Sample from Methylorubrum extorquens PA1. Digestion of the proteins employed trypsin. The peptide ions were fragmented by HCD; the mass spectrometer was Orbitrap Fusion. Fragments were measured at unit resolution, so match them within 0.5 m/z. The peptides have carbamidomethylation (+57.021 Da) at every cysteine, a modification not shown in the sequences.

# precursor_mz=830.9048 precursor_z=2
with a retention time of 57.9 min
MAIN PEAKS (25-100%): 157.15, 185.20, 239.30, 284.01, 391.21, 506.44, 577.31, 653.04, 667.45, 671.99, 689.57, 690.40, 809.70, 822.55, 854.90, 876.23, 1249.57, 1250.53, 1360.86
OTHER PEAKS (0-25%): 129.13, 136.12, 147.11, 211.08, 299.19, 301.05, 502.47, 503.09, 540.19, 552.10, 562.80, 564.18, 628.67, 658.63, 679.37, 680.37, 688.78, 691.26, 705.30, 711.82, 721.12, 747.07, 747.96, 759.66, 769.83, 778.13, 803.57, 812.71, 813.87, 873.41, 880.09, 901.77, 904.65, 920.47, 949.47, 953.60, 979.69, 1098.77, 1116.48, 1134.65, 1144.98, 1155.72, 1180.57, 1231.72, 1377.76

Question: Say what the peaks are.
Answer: a2 at 157.15, b2 at 185.20, y3 at 391.21, y4 at 506.44, y5 at 577.31, y12++ at 689.57, y6 at 690.40, y6 isotope at 691.26, y7 at 803.57, y8 at 904.65, b9-H2O at 953.60, y10 at 1134.65, b11 at 1155.72, y11 at 1249.57, y12 at 1377.76

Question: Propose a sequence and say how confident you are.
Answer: ALVQDDDTILADSER
Reliability: very high
Next best: n/a